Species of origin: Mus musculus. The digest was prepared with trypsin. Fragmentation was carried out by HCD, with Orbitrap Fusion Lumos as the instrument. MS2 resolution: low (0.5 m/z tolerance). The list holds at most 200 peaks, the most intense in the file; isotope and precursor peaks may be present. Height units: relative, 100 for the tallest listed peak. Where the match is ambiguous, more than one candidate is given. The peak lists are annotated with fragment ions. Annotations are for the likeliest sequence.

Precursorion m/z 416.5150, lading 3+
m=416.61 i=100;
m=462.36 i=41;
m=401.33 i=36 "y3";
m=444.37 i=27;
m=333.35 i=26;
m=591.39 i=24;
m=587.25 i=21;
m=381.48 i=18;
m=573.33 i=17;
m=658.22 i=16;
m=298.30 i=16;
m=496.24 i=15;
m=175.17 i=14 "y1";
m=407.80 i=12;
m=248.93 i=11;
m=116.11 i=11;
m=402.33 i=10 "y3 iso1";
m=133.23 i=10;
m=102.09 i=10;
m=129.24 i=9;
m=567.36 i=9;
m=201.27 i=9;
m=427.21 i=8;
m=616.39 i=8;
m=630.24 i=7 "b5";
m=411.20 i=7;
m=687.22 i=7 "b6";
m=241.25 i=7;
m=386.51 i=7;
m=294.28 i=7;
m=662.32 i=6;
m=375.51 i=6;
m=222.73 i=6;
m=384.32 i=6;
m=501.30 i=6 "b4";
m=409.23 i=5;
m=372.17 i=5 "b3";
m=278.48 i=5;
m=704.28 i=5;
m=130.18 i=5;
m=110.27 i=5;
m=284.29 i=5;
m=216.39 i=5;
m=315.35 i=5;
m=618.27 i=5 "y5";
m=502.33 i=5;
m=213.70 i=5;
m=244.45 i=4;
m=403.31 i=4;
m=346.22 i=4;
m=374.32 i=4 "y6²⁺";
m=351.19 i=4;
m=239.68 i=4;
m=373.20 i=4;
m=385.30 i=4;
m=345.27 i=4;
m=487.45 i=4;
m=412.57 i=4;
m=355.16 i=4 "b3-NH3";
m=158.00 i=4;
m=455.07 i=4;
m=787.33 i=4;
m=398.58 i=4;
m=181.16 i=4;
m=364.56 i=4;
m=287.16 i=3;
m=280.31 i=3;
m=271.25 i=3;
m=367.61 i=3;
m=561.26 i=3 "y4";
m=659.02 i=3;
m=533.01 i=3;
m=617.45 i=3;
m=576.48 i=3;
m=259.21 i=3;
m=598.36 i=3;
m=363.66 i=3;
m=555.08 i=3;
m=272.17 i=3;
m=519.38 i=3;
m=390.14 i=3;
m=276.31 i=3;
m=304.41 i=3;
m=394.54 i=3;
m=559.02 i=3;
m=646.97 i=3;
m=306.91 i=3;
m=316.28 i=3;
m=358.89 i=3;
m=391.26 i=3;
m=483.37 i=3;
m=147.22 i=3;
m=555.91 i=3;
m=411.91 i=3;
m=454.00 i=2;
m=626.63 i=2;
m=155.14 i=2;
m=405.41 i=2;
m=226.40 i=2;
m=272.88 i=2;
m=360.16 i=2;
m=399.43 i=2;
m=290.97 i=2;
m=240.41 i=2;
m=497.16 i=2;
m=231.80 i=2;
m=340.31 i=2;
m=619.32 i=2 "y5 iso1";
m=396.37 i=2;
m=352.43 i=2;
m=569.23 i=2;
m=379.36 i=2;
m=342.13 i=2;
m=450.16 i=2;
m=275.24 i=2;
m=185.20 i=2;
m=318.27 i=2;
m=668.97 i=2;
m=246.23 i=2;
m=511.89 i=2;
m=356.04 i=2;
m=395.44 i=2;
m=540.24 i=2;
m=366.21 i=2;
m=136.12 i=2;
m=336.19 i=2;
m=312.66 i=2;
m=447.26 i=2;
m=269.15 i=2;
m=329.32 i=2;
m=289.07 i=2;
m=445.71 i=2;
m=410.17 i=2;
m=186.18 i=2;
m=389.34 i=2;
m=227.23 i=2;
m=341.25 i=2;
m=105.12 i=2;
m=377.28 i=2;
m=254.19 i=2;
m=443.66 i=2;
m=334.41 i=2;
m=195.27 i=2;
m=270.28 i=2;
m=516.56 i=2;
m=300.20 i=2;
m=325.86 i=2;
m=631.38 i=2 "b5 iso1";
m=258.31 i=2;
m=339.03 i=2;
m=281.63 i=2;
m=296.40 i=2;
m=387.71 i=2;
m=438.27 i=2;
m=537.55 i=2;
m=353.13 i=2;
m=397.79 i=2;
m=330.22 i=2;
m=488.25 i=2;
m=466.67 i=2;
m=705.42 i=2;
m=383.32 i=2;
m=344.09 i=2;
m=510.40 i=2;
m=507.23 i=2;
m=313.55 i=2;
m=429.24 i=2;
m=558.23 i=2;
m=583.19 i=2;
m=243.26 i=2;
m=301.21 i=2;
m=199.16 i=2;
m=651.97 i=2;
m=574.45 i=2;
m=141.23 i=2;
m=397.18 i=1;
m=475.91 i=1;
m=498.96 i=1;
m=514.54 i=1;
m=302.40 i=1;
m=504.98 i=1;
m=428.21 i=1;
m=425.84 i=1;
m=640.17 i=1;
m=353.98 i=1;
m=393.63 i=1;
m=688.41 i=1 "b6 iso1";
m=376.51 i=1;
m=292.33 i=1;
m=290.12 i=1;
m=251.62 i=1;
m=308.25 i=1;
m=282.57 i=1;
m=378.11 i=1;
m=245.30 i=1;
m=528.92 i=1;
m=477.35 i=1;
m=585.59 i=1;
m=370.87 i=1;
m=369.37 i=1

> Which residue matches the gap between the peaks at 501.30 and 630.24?
The residue mass of glutamate (E) is 129.04, which matches the gap of 128.94.

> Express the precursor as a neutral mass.
Subtract 1.00728 from the m/z and multiply the result by 3: 1246.523 Da.

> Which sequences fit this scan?
  KENEEGC(+57.02)PER, confident, 99%

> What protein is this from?
17S U2 SnRNP complex component HTATSF1 (Htatsf1, Q8BGC0), residues 471 to 480.